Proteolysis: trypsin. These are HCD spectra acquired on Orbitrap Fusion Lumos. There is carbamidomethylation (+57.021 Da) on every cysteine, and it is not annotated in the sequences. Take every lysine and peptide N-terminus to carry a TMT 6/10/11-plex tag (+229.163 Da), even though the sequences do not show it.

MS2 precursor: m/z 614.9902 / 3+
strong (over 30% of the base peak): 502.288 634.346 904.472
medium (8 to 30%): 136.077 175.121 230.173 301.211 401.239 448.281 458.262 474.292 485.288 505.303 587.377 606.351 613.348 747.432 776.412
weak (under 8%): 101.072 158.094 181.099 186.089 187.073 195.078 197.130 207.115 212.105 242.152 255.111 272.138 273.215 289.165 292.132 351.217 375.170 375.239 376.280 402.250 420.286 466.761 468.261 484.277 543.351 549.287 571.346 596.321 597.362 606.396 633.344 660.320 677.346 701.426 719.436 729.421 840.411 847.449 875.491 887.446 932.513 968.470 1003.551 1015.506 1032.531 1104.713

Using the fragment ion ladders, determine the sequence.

With a charge of 3+, the precursor at m/z 614.9902 amounts to 1841.949 Da as a neutral molecule.

y series, C-terminal end first, starting from the mass of water plus a proton (19.018):
y1 175.121: +156.103 = R
y2 289.165: +114.044 = N
y3 402.250: +113.085 = L/I
y4 549.287: +147.037 = M(+15.99)
y5 677.346: +128.059 = Q
y6 840.411: +163.065 = Y
y? 968.470: +128.059 = perhaps Q, or A + G (order unknown)
The last y ion falls 874.49 short of MH+, which corresponds to a gap (residues unknown)

b ions, from the N-terminus, starting at a proton (1.007):
b1 301.211: +300.204 = A with the terminal +229.16
b2 448.281: +147.070 = F
b3 505.303: +57.022 = G
b4 634.346: +129.043 = E
b5 747.432: +113.086 = L/I
b6 875.491: +128.059 = Q
b7 932.513: +57.022 = G
b8 1003.551: +71.038 = A

The matched peptide reads AFGEIQGAYQM[+15.9949]INR and has a calculated mass of 1841.930 Da. Telling L from I takes more than these masses.

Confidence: firm, 99%
Explained peaks: 175.121 [y1]; 289.165 [y2]; 402.250 [y3]; 549.287 [y4]; 677.346 [y5]; 840.411 [y6]; 968.470 [y8]; 301.211 [b1]; 448.281 [b2]; 505.303 [b3]; 634.346 [b4]; 747.432 [b5]; 875.491 [b6]; 932.513 [b7]; 1003.551 [b8]; 158.094 [y1-NH3]; 272.138 [y2-NH3]; 485.288 [y4-CH4SO]; 613.348 [y5-CH4SO]; 660.320 [y5-NH3]; 776.412 [y6-CH4SO]; 847.449 [y7-CH4SO]; 904.472 [y8-CH4SO]; 1032.531 [y9-CH4SO]; 729.421 [b5-H2O]; 273.215 [a1]; 420.286 [a2]; 606.351 [a4]; 719.436 [a5]; 186.089 [int. QG]; 187.073 [int. GE]; 242.152 [int. IQ]; 292.132 [int. YQ]; 375.170 [int. M[+15.9949]IN]; 101.072 [immonium Q]; 136.077 [immonium Y]; 230.173 [cleaved tag]